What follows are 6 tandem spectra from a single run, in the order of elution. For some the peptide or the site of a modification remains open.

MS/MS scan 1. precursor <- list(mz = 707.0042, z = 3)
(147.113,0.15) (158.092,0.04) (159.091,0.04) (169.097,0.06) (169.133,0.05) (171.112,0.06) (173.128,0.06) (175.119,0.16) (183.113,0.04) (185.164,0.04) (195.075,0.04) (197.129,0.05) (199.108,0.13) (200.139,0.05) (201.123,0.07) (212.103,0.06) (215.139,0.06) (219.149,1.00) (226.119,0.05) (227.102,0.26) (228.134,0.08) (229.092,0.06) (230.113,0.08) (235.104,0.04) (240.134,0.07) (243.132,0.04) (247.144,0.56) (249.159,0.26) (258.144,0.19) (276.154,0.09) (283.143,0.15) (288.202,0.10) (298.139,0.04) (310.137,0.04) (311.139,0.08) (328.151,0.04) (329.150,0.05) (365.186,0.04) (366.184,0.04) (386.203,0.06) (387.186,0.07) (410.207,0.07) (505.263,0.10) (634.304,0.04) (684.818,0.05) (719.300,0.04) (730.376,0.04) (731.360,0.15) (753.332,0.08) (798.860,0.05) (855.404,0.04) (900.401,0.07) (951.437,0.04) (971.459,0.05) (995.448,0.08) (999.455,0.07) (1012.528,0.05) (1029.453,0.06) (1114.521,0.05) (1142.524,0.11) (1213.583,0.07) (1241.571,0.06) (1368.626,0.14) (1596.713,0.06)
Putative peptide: VFYLGGNPEIEFPETQEK plus a sodium ion in place of a proton (+21.982 Da), site not determined, 90%
Labelled peaks:
(147.113,0.15) [y1] (158.092,0.04) [unassigned] (159.091,0.04) [unassigned] (169.097,0.06) [unassigned] (169.133,0.05) [unassigned] (171.112,0.06) [int(LG)] (173.128,0.06) [unassigned] (175.119,0.16) [unassigned] (183.113,0.04) [unassigned] (185.164,0.04) [unassigned] (195.075,0.04) [unassigned] (197.129,0.05) [unassigned] (199.108,0.13) [int(PE-CO)] (200.139,0.05) [unassigned] (201.123,0.07) [unassigned] (212.103,0.06) [int(NP)] (215.139,0.06) [int(EI-CO)] (219.149,1.00) [a2] (226.119,0.05) [unassigned] (227.102,0.26) [int(PE)] (228.134,0.08) [int(LGG)] (229.092,0.06) [int(GGN)] (230.113,0.08) [int(TQ)] (235.104,0.04) [unassigned] (240.134,0.07) [unassigned] (243.132,0.04) [int(EI)] (247.144,0.56) [b2] (249.159,0.26) [unassigned] (258.144,0.19) [y2-H2O] (276.154,0.09) [y2] (283.143,0.15) [int(FY-CO)] (288.202,0.10) [unassigned] (298.139,0.04) [unassigned] (310.137,0.04) [int(PET-H2O)] (311.139,0.08) [int(FY)] (328.151,0.04) [int(PET)] (329.150,0.05) [unassigned] (365.186,0.04) [unassigned] (366.184,0.04) [y6(2+)] (386.203,0.06) [y3-H2O] (387.186,0.07) [y3-NH3] (410.207,0.07) [b3] (505.263,0.10) [y4] (634.304,0.04) [y5] (684.818,0.05) [y11(2+)] (719.300,0.04) [unassigned] (730.376,0.04) [unassigned] (731.360,0.15) [y6] (753.332,0.08) [unassigned] (798.860,0.05) [y14(2+)] (855.404,0.04) [y15(2+)] (900.401,0.07) [unassigned] (951.437,0.04) [unassigned] (971.459,0.05) [unassigned] (995.448,0.08) [unassigned] (999.455,0.07) [unassigned] (1012.528,0.05) [unassigned] (1029.453,0.06) [y8] (1114.521,0.05) [unassigned] (1142.524,0.11) [y9] (1213.583,0.07) [a11] (1241.571,0.06) [b11] (1368.626,0.14) [y11] (1596.713,0.06) [y14]

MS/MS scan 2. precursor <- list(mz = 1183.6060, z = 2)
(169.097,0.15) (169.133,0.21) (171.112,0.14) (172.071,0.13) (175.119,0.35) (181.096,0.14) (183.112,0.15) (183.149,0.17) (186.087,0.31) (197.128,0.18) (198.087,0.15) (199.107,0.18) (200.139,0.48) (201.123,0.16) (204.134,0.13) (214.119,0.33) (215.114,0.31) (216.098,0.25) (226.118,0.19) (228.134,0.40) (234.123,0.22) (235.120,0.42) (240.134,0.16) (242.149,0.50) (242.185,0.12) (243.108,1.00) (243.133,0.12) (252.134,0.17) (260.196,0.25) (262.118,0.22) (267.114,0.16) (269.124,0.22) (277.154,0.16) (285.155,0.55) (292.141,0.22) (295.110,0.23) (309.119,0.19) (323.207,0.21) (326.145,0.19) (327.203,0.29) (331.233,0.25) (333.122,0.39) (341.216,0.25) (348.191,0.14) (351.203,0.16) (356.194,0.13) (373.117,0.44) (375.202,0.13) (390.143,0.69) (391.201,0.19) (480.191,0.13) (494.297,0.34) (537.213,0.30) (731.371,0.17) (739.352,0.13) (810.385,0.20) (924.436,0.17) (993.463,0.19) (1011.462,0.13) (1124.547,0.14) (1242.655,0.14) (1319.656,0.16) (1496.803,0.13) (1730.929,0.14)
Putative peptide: [Carbamidomethyl]-NAM[Oxidation]FVPHYNLNANSIIYALK, 20%; or [Carbamidomethyl]-NAM[Oxidation]FVPHYNLNANSILYALK, 20%
Labelled peaks (top candidate):
(169.097,0.15) [unassigned] (169.133,0.21) [unassigned] (171.112,0.14) [unassigned] (172.071,0.13) [b1] (175.119,0.35) [unassigned] (181.096,0.14) [unassigned] (183.112,0.15) [unassigned] (183.149,0.17) [unassigned] (186.087,0.31) [unassigned] (197.128,0.18) [unassigned] (198.087,0.15) [unassigned] (199.107,0.18) [unassigned] (200.139,0.48) [unassigned] (201.123,0.16) [unassigned] (204.134,0.13) [unassigned] (214.119,0.33) [unassigned] (215.114,0.31) [a2] (216.098,0.25) [unassigned] (226.118,0.19) [unassigned] (228.134,0.40) [unassigned] (234.123,0.22) [unassigned] (235.120,0.42) [unassigned] (240.134,0.16) [unassigned] (242.149,0.50) [unassigned] (242.185,0.12) [y2-H2O] (243.108,1.00) [b2] (243.133,0.12) [unassigned] (252.134,0.17) [unassigned] (260.196,0.25) [y2] (262.118,0.22) [unassigned] (267.114,0.16) [unassigned] (269.124,0.22) [unassigned] (277.154,0.16) [unassigned] (285.155,0.55) [unassigned] (292.141,0.22) [unassigned] (295.110,0.23) [unassigned] (309.119,0.19) [unassigned] (323.207,0.21) [unassigned] (326.145,0.19) [b3-CH4SO] (327.203,0.29) [unassigned] (331.233,0.25) [y3] (333.122,0.39) [unassigned] (341.216,0.25) [unassigned] (348.191,0.14) [int(IYA)] (351.203,0.16) [unassigned] (356.194,0.13) [unassigned] (373.117,0.44) [b3-NH3] (375.202,0.13) [unassigned] (390.143,0.69) [b3] (391.201,0.19) [unassigned] (480.191,0.13) [unassigned] (494.297,0.34) [y4] (537.213,0.30) [b4] (731.371,0.17) [unassigned] (739.352,0.13) [int(PHYNLN)] (810.385,0.20) [unassigned] (924.436,0.17) [unassigned] (993.463,0.19) [unassigned] (1011.462,0.13) [unassigned] (1124.547,0.14) [unassigned] (1242.655,0.14) [unassigned] (1319.656,0.16) [unassigned] (1496.803,0.13) [y13] (1730.929,0.14) [y15]

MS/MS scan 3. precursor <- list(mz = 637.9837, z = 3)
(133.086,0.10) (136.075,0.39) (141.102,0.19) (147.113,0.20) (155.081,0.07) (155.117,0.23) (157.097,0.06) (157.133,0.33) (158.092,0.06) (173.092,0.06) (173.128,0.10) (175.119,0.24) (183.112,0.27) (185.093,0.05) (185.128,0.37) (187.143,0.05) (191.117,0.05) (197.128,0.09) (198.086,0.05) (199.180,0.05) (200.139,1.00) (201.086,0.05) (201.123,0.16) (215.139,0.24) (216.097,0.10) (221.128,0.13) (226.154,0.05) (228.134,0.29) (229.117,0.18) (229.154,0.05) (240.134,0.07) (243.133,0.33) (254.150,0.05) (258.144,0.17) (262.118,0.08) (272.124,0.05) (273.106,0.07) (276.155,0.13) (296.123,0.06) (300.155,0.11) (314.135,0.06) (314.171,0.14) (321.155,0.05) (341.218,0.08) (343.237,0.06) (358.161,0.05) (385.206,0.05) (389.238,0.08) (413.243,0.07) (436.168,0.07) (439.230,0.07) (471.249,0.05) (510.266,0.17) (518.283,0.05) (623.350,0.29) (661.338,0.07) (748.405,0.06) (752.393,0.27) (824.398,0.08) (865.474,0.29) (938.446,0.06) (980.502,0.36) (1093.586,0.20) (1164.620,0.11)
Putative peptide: NILEAAFNTNYE[Methyl]EIEK, 85%; or NILEAAFNTNYEE[Methyl]IEK, 5%
Modifications: methylation on E12; Mass error: +1.6 ppm; Cleavages seen: 9 of 15; Order not shown by the fragments: N1-I2, E4-T9
Labelled peaks (top candidate):
(133.086,0.10) [unassigned] (136.075,0.39) [Y immonium] (141.102,0.19) [unassigned] (147.113,0.20) [y1] (155.081,0.07) [unassigned] (155.117,0.23) [unassigned] (157.097,0.06) [unassigned] (157.133,0.33) [unassigned] (158.092,0.06) [unassigned] (173.092,0.06) [unassigned] (173.128,0.10) [unassigned] (175.119,0.24) [unassigned] (183.112,0.27) [unassigned] (185.093,0.05) [unassigned] (185.128,0.37) [unassigned] (187.143,0.05) [unassigned] (191.117,0.05) [unassigned] (197.128,0.09) [unassigned] (198.086,0.05) [unassigned] (199.180,0.05) [unassigned] (200.139,1.00) [a2] (201.086,0.05) [unassigned] (201.123,0.16) [unassigned] (215.139,0.24) [unassigned] (216.097,0.10) [unassigned] (221.128,0.13) [unassigned] (226.154,0.05) [unassigned] (228.134,0.29) [b2] (229.117,0.18) [unassigned] (229.154,0.05) [unassigned] (240.134,0.07) [unassigned] (243.133,0.33) [unassigned] (254.150,0.05) [unassigned] (258.144,0.17) [y2-H2O] (262.118,0.08) [unassigned] (272.124,0.05) [int(EAA)] (273.106,0.07) [unassigned] (276.155,0.13) [y2] (296.123,0.06) [unassigned] (300.155,0.11) [unassigned] (314.135,0.06) [unassigned] (314.171,0.14) [int(LEA)] (321.155,0.05) [unassigned] (341.218,0.08) [b3] (343.237,0.06) [unassigned] (358.161,0.05) [unassigned] (385.206,0.05) [int(LEAA)] (389.238,0.08) [y3] (413.243,0.07) [unassigned] (436.168,0.07) [int(YE[Methyl]E)] (439.230,0.07) [unassigned] (471.249,0.05) [unassigned] (510.266,0.17) [unassigned] (518.283,0.05) [y4] (623.350,0.29) [unassigned] (661.338,0.07) [y5] (748.405,0.06) [unassigned] (752.393,0.27) [unassigned] (824.398,0.08) [y6] (865.474,0.29) [unassigned] (938.446,0.06) [y7] (980.502,0.36) [unassigned] (1093.586,0.20) [unassigned] (1164.620,0.11) [unassigned]

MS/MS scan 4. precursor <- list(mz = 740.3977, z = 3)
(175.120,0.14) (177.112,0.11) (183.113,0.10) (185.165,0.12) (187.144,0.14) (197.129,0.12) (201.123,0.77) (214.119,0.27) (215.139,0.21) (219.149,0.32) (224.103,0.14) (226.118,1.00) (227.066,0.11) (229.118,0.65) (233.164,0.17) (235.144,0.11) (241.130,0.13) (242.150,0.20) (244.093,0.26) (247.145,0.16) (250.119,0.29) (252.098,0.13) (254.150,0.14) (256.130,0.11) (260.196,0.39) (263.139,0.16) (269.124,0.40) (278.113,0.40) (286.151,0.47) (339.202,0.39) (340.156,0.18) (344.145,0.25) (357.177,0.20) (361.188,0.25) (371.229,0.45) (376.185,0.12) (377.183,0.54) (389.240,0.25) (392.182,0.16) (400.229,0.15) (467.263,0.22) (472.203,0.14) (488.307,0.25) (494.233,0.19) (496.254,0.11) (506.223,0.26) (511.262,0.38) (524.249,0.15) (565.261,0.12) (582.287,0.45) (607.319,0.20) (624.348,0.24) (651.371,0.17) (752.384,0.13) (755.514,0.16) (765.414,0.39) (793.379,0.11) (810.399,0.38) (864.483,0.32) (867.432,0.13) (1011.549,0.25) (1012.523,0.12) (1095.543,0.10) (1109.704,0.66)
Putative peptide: K[Carbamyl]NPQLQDLDIFVNYVEIK, 80%; or [Carbamyl]-KNPQLQDLDIFVNYVEIK, 10%
Labelled peaks (top candidate):
(175.120,0.14) [unassigned] (177.112,0.11) [unassigned] (183.113,0.10) [unassigned] (185.165,0.12) [unassigned] (187.144,0.14) [unassigned] (197.129,0.12) [unassigned] (201.123,0.77) [unassigned] (214.119,0.27) [unassigned] (215.139,0.21) [unassigned] (219.149,0.32) [unassigned] (224.103,0.14) [unassigned] (226.118,1.00) [unassigned] (227.066,0.11) [unassigned] (229.118,0.65) [unassigned] (233.164,0.17) [unassigned] (235.144,0.11) [unassigned] (241.130,0.13) [unassigned] (242.150,0.20) [unassigned] (244.093,0.26) [unassigned] (247.145,0.16) [unassigned] (250.119,0.29) [unassigned] (252.098,0.13) [unassigned] (254.150,0.14) [unassigned] (256.130,0.11) [unassigned] (260.196,0.39) [y2] (263.139,0.16) [unassigned] (269.124,0.40) [b2-NH3] (278.113,0.40) [unassigned] (286.151,0.47) [b2] (339.202,0.39) [int(PQL)] (340.156,0.18) [unassigned] (344.145,0.25) [int(DLD)] (357.177,0.20) [int(LQD)] (361.188,0.25) [int(FVN)] (371.229,0.45) [y3-H2O] (376.185,0.12) [int(DIF)] (377.183,0.54) [int(VNY)] (389.240,0.25) [y3] (392.182,0.16) [int(YVE)] (400.229,0.15) [unassigned] (467.263,0.22) [int(PQLQ)] (472.203,0.14) [int(QDLD)] (488.307,0.25) [y4] (494.233,0.19) [b4-NH3] (496.254,0.11) [unassigned] (506.223,0.26) [int(NYVE)] (511.262,0.38) [b4] (524.249,0.15) [int(FVNY)] (565.261,0.12) [unassigned] (582.287,0.45) [int(PQLQD)] (607.319,0.20) [b5-NH3] (624.348,0.24) [b5] (651.371,0.17) [y5] (752.384,0.13) [unassigned] (755.514,0.16) [unassigned] (765.414,0.39) [y6] (793.379,0.11) [unassigned] (810.399,0.38) [unassigned] (864.483,0.32) [y7] (867.432,0.13) [b7] (1011.549,0.25) [y8] (1012.523,0.12) [unassigned] (1095.543,0.10) [b9] (1109.704,0.66) [unassigned]

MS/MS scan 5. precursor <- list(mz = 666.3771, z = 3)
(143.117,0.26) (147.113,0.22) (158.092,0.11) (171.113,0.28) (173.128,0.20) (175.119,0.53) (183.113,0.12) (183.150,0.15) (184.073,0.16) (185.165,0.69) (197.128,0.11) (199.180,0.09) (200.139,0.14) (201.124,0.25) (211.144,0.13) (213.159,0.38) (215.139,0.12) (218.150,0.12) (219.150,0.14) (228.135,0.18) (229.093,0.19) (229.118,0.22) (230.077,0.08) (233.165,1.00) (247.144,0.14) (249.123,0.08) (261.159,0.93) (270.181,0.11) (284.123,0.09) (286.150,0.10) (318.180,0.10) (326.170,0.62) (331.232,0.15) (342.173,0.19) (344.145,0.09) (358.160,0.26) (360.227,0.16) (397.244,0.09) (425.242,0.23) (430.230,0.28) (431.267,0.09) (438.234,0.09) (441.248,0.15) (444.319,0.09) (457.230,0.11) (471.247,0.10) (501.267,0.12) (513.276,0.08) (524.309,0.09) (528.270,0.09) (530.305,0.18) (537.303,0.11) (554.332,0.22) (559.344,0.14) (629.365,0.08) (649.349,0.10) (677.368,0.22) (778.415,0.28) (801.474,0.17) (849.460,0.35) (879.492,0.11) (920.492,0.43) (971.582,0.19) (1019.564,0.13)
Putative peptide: VINNLPLDVVAATFNLQR, 99%
Modifications: none; Mass error: -0.5 ppm; Cleavages seen: 11 of 17; Specificity: one end was not made by the enzyme; Order not shown by the fragments: V1-I2, P6-D8, N15-Q17
Labelled peaks:
(143.117,0.26) [unassigned] (147.113,0.22) [unassigned] (158.092,0.11) [y1-NH3] (171.113,0.28) [unassigned] (173.128,0.20) [unassigned] (175.119,0.53) [y1] (183.113,0.12) [unassigned] (183.150,0.15) [unassigned] (184.073,0.16) [unassigned] (185.165,0.69) [a2] (197.128,0.11) [unassigned] (199.180,0.09) [unassigned] (200.139,0.14) [unassigned] (201.124,0.25) [unassigned] (211.144,0.13) [unassigned] (213.159,0.38) [b2] (215.139,0.12) [unassigned] (218.150,0.12) [unassigned] (219.150,0.14) [unassigned] (228.135,0.18) [unassigned] (229.093,0.19) [unassigned] (229.118,0.22) [unassigned] (230.077,0.08) [unassigned] (233.165,1.00) [unassigned] (247.144,0.14) [unassigned] (249.123,0.08) [unassigned] (261.159,0.93) [unassigned] (270.181,0.11) [int(VVA)] (284.123,0.09) [unassigned] (286.150,0.10) [y2-NH3] (318.180,0.10) [unassigned] (326.170,0.62) [int(PLD)] (331.232,0.15) [unassigned] (342.173,0.19) [unassigned] (344.145,0.09) [unassigned] (358.160,0.26) [unassigned] (360.227,0.16) [unassigned] (397.244,0.09) [unassigned] (425.242,0.23) [int(PLDV)] (430.230,0.28) [unassigned] (431.267,0.09) [unassigned] (438.234,0.09) [unassigned] (441.248,0.15) [b4] (444.319,0.09) [unassigned] (457.230,0.11) [unassigned] (471.247,0.10) [unassigned] (501.267,0.12) [unassigned] (513.276,0.08) [y4-NH3] (524.309,0.09) [int(PLDVV)] (528.270,0.09) [unassigned] (530.305,0.18) [y4] (537.303,0.11) [b5-NH3] (554.332,0.22) [b5] (559.344,0.14) [unassigned] (629.365,0.08) [unassigned] (649.349,0.10) [unassigned] (677.368,0.22) [y5] (778.415,0.28) [y6] (801.474,0.17) [unassigned] (849.460,0.35) [y7] (879.492,0.11) [b8] (920.492,0.43) [y8] (971.582,0.19) [unassigned] (1019.564,0.13) [y9]

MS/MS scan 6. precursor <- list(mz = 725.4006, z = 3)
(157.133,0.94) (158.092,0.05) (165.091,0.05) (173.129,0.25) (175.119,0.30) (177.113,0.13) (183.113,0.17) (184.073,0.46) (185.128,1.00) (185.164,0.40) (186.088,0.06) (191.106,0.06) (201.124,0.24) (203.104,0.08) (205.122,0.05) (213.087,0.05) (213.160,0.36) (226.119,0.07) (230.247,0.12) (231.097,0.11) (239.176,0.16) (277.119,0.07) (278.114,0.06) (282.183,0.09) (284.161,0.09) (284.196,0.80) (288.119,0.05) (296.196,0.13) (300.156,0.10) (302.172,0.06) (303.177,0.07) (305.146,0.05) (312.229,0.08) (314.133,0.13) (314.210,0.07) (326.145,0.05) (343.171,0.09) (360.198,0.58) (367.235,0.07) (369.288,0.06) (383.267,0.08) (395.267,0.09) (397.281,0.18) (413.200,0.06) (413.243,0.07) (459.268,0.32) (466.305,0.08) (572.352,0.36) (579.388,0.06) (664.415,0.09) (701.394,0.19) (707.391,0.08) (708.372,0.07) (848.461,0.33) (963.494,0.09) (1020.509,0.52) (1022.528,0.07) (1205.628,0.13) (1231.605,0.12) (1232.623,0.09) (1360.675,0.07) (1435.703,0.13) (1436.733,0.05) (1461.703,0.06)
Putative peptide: no confident match

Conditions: Peptides were produced with trypsin as the protease. Fragmentation: HCD.